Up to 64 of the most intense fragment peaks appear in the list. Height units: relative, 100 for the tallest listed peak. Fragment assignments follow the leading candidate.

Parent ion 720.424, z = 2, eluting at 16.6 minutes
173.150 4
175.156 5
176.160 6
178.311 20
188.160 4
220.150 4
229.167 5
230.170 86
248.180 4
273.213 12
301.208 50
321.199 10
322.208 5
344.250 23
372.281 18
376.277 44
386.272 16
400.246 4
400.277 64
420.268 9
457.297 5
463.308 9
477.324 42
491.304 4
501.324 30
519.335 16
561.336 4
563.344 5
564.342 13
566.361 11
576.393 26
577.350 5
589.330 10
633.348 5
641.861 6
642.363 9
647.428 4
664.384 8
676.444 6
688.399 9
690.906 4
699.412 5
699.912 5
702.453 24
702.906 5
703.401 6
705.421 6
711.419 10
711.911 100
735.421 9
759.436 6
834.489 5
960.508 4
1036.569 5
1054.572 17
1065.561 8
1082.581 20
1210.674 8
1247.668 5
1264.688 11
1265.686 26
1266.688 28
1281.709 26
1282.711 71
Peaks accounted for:
- 711.91: precursor-NH3^2
- 230.17: cleaved tag
- 376.28: y1
- 1054.57: y8
- 386.27: b1
- 589.33: b3-NH3
- 711.42: precursor-H2O^2
- 735.42: y5
- 463.31: y2
- 688.40: b4-NH3
- 664.38: y4
- 759.44: b5-NH3
- 705.42: b4
- 834.49: y6
- 1036.57: y8-H2O
- 577.35: y3
- 960.51: b7-NH3
Best hit: (+229.16)-RGYVASNSK(+229.16)
ID confidence: 0.99
Modifications: a TMT 6/10/11-plex tag on the N-terminus and a TMT 6/10/11-plex tag on K9 | Calculated monoisotopic mass: 1438.8298 Da | Intensity explained: 34% | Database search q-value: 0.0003 | Precursor neutral mass: 1438.833 Da

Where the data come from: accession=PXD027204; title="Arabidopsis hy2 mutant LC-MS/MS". Organism of origin: Arabidopsis thaliana. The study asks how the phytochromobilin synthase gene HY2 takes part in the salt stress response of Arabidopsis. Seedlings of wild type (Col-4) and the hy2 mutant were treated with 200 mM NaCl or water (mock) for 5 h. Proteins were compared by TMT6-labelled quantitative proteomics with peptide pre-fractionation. Recorded for this sample: strain: Col-4; material: seedlings; genotype: wild type; medium: half-strength Murashige and Skoog, 1% sucrose, agar; fraction: 5. Enzyme used for proteolysis: trypsin. The instrument in this experiment was Orbitrap Fusion Lumos; ions were fragmented by HCD.